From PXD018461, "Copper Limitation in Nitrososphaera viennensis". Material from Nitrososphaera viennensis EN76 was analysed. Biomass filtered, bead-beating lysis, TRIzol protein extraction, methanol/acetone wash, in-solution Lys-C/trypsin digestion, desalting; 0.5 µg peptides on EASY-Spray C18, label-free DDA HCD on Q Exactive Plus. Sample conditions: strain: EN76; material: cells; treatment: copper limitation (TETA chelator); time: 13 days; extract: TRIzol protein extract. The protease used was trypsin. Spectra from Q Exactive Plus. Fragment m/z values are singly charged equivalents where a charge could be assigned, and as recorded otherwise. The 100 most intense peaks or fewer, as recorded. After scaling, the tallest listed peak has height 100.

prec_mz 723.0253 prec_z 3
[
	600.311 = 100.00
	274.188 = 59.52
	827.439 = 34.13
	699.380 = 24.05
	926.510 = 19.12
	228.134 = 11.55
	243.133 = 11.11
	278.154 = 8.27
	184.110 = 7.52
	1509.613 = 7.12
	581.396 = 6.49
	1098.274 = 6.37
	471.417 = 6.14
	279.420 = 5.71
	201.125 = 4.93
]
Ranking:
1) DKYPSPVC(cam)FFVQVPNDVR | high
Elemental formula: C99H147N25O28S; Share of listed intensity explained: 80%; Bond coverage: 5 of 17; Protein match: Peptidase M3A/M3B catalytic domain-containing protein (NVIE_007480, A0A060HN31); Location: 254-271; Residues the ladder does not order: D1-F10, P14-D16, V17-R18
Peak identities: int(VQ) = 228.13 | y2 = 274.19 | y5 = 600.31 | y6 = 699.38 | y7 = 827.44 | y8 = 926.51